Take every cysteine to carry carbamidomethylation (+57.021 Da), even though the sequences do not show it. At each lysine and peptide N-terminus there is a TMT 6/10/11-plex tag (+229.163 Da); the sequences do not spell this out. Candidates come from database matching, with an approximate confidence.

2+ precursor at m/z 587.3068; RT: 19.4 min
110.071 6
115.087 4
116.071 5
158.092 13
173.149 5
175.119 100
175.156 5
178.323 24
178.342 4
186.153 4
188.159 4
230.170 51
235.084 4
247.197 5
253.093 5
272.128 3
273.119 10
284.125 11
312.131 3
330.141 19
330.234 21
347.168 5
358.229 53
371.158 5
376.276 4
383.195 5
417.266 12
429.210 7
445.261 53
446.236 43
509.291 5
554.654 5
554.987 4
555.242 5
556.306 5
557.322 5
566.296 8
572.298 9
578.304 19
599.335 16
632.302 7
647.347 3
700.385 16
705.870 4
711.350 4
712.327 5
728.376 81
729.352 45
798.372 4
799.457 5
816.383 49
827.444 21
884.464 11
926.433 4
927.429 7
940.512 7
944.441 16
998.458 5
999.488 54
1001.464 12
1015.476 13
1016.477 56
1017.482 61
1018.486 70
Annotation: 175.119 y1, 347.168 y3, 446.236 y4, 632.302 y6, 729.352 y7, 816.383 y8, 358.229 b1, 445.261 b2, 599.335 b4, 728.376 b5, 827.444 b6, 884.464 b7, 999.488 b8, 158.092 y1-NH3, 273.119 y2-NH3, 330.141 y3-NH3, 429.210 y4-NH3, 712.327 y7-NH3, 798.372 y8-H2O, 711.350 b5-NH3, 330.234 a1, 417.266 a2, 700.385 a5, 578.304 precursor-H2O++, 284.125 internal-PGE, 371.158 internal-SPGE, 383.195 internal-PGEV, 555.242 internal-PGEVGD, 230.170 whole tag
Suggested sequence: QSPGEVGDR [secure]
Elemental formula: C45[13C]4H81N14[15N]O18
Precursor mass error: +0.2 ppm
Protein: Phostensin (PPP1R18, Q6NYC8)

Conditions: The sample was taken from Homo sapiens. The study tests whether reduced nicotinamide mononucleotide (NMNH) raises NAD+ and NADH more strongly than NMN and how it affects glycolysis, the TCA cycle and cell growth. Proteomics of human cultured cells treated with NMNH or control used TMT sixplex labelling, so each run holds a mix of conditions, apparently split into HPLC fractions. Sample conditions: material: cultured cells. Enzyme used for proteolysis: trypsin. The instrument in this experiment was Orbitrap Fusion Lumos; ions were fragmented by HCD.